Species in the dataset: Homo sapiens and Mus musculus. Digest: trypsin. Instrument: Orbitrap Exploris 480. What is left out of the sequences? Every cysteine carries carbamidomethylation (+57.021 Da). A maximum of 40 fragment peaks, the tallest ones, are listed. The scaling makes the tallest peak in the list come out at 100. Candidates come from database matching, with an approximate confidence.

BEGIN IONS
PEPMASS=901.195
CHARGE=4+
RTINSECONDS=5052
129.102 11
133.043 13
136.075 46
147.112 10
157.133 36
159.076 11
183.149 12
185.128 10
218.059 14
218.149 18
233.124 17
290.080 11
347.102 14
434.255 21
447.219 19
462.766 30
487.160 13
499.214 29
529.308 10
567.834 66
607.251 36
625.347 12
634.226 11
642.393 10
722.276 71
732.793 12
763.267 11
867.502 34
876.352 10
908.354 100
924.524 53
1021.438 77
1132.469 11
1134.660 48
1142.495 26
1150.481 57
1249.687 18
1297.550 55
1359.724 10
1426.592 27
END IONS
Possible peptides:
1. ALPGTNEPYESSSNKEIDASYVDPLGPQIERPK	90%
Theoretical neutral mass: 3600.7584 Da
Intensity explained: 43%
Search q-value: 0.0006
Source protein: Intraflagellar transport protein 88 homolog (IFT88, Q13099)
Protein positions: 768-800
Protein's organism: Homo sapiens
Neutral mass: 3600.751 Da
Interpreted peaks:
147.112  y1
529.308  y4
642.393  y5
867.502  y7
434.255  y7++
924.524  y8
462.766  y8++
1134.660  y10
567.834  y10++
1249.687  y11
625.347  y11++
185.128  b2
129.102  y1-H2O
1142.495  b11-NH3
157.133  a2
499.214  internal PGTNE
136.075  Y immonium
Further peaks fit a co-eluting peptide: GTGCEFELWDCGGDAK, 2+, precursor 901.36. Ions: b2 159.076, y2 218.149, y5 447.219, y6 607.251, y7 722.276, y8 908.354, y9 1021.438, y10 1150.481, y11 1297.550, y12 1426.592